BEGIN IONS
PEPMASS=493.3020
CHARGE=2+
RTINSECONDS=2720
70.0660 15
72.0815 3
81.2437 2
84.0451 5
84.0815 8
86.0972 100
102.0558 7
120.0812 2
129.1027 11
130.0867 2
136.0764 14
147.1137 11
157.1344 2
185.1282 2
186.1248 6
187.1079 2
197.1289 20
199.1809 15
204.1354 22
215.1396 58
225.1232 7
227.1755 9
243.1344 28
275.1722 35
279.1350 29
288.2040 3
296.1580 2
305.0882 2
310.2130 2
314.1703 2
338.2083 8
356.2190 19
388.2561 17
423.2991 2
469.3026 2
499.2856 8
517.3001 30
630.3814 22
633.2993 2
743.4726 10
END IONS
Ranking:
- ELLIEIAGK (confident, 99%)
Modified residues: none; Calculated mass: 984.5855 Da; Error: +4.0 ppm; Share of listed intensity explained: 82%; Cleavages seen: 7 of 8; Stretches of unproven order: E1-L2
Explained peaks:
imm E-H2O: 84.0451
imm K-NH3: 84.0815
imm L/I: 86.0972
a1: 102.0558
y1-H2O: 129.1027
y1-NH3: 130.0867
y1: 147.1137
int(IA-CO): 157.1344
int(IA): 185.1282
y2-H2O: 186.1248
y2-NH3: 187.1079
int(LL-CO): 199.1809
y2: 204.1354
a2: 215.1396
b2-H2O: 225.1232
int(LL): 227.1755
b2: 243.1344
y3: 275.1722
int(EIA): 314.1703
b3-H2O: 338.2083
b3: 356.2190
y4: 388.2561
b4: 469.3026
y5-H2O: 499.2856
y5: 517.3001
y6: 630.3814
y7: 743.4726

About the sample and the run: The sample was obtained from Sordaria macrospora. The sample: genotype: wild type; medium: SWG medium. Digestion protease: trypsin. Note that the data were acquired on Q Exactive HF with HCD fragmentation.